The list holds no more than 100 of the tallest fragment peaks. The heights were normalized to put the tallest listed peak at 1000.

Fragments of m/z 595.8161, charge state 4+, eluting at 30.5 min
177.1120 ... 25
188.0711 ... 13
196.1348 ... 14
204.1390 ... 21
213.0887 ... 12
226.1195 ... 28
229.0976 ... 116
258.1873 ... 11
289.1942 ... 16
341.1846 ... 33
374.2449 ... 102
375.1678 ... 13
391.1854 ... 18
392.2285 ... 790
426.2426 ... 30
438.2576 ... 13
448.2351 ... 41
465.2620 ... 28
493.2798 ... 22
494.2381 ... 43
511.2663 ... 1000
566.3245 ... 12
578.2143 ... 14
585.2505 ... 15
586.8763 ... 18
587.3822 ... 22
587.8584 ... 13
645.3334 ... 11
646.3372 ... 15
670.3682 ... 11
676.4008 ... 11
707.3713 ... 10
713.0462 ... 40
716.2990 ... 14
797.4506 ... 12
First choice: DKPDMAEIEKFDKSKLKKTE - 60%
Observed mass: 2379.235 Da
Assigned peaks: b(2)-H2O (226.12), b(3) (341.18), y(11)(2+) (676.40), y(18)(3+) (713.05), y(13)(2+) (797.45)

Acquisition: Sample species: Homo sapiens. Healthy donors gave serum before a meal and 3, 5, 7 and 9 h after a meal to follow how microbiota-derived (non-human) peptides in the bloodstream change over time after food intake. Serum peptidomes were searched against a combined human and human-microbiota protein database. Sample details: material: blood serum; clinical group: healthy; extract: endogenous peptides (below 10 kDa ultrafiltrate, C18 desalted). The peptides were measured without protease digestion. The instrument in this experiment was Q Exactive HF.